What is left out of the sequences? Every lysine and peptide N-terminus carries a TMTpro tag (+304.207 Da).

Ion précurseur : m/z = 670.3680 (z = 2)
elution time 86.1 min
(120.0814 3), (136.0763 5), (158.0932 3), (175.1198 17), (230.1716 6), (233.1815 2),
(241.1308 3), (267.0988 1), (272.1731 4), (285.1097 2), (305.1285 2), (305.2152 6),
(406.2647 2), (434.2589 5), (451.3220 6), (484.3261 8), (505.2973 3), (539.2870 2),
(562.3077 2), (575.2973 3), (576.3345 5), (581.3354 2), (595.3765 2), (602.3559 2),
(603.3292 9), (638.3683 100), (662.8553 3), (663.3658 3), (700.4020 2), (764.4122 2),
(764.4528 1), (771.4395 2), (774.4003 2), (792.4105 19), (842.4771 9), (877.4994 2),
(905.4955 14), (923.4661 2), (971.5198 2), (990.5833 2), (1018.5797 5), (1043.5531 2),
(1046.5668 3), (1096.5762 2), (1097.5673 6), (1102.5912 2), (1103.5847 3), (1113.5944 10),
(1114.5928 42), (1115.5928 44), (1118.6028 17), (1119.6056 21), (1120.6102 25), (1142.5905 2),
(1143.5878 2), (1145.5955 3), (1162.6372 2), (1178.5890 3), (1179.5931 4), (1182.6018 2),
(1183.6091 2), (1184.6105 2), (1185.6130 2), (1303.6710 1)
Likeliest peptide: EAASELLM(ox)R
Estimated confidence: firm, 99%
Chemical formula: C50[13C]7H99N13[15N]2O19S | Calculated mass: 1338.7138 Da | Precursor error: +5.7 ppm | Bonds covered: 8 of 8 | Species: Mus musculus | Precursor neutral mass: 1338.721 Da
Annotation: 158.0932 is y1-NH3; 175.1198 is y1; 305.1285 is y2-NH3; 305.2152 is intact tag; 406.2647 is a1; 434.2589 is b1; 484.3261 is y4-CH4SO; 505.2973 is b2; 576.3345 is b3; 638.3683 is prec-CH4SO^2+; 663.3658 is b4; 700.4020 is y6-CH4SO; 764.4122 is a5; 771.4395 is y7-CH4SO; 774.4003 is b5-H2O; 792.4105 is b5; 842.4771 is y8-CH4SO; 877.4994 is a6; 905.4955 is b6; 990.5833 is a7; 1018.5797 is b7

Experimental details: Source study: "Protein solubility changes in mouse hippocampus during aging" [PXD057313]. Species of origin: Mus musculus. Protease used: trypsin. Instrument: Orbitrap Exploris 480 (fragmentation by HCD).